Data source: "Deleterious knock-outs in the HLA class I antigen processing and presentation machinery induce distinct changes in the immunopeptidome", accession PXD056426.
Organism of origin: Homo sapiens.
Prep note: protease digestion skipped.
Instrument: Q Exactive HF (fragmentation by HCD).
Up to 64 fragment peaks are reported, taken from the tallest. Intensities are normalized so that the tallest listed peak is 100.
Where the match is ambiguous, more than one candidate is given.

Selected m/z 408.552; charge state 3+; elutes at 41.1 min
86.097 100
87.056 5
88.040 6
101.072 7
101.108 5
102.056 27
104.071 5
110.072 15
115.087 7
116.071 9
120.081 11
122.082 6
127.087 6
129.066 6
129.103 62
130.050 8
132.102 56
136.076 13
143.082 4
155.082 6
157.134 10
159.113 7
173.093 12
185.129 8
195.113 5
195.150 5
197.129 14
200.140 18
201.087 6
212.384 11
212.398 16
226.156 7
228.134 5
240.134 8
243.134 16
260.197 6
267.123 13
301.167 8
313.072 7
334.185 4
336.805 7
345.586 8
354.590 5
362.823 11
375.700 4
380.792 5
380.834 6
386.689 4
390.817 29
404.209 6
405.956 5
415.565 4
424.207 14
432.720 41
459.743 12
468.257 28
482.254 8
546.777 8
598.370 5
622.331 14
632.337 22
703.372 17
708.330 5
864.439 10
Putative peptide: KEQVHQGGVEL
Assignment confidence: firm, 99%
Mods: none
Calculated monoisotopic mass: 1222.6306 Da
Intensity explained: 41%
Backbone bonds with an ion: 6 of 10
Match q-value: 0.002
Annotation: 86.097 -> L/I immonium, 101.072 -> Q immonium, 101.108 -> a1, 102.056 -> E immonium, 110.072 -> H immonium, 132.102 -> y1, 240.134 -> b2-H2O, 243.134 -> y2-H2O, 375.700 -> b6++, 404.209 -> b7++, 424.207 -> b8-NH3++, 432.720 -> b8++, 482.254 -> b9++, 546.777 -> b10++, 622.331 -> b5, 864.439 -> b8